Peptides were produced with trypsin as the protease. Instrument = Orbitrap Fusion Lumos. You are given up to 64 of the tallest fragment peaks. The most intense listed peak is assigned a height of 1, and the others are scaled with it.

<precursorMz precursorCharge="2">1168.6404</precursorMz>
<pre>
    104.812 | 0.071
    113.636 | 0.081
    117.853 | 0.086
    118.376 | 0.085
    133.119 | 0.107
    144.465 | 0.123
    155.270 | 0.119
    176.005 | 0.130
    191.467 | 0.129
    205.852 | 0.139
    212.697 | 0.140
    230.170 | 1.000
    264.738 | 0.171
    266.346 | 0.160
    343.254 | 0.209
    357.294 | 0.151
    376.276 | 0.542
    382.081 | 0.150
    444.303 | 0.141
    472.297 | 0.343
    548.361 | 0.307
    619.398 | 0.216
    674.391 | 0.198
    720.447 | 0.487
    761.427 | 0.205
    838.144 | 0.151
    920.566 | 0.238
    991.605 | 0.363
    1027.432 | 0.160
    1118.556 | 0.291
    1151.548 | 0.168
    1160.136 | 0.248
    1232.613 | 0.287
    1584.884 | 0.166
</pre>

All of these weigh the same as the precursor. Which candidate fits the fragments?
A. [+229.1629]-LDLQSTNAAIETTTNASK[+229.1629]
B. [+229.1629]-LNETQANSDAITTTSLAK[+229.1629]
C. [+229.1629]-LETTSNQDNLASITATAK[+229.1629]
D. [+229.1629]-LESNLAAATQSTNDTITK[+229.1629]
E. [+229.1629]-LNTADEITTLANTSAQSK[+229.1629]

Pick C, [+229.1629]-LETTSNQDNLASITATAK[+229.1629]. Matches among the b and y ions: 2 for A, 3 for B, 11 for C, 3 for D and 2 for E.

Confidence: 99%
Identified fragments: 230.170 whole tag, 343.254 b1, 376.276 y1, 444.303 a2, 472.297 b2, 548.361 y3, 619.398 y4, 674.391 b4, 720.447 y5, 761.427 b5, 920.566 y7, 991.605 y8, 1118.556 b8, 1160.136 p-NH3 2+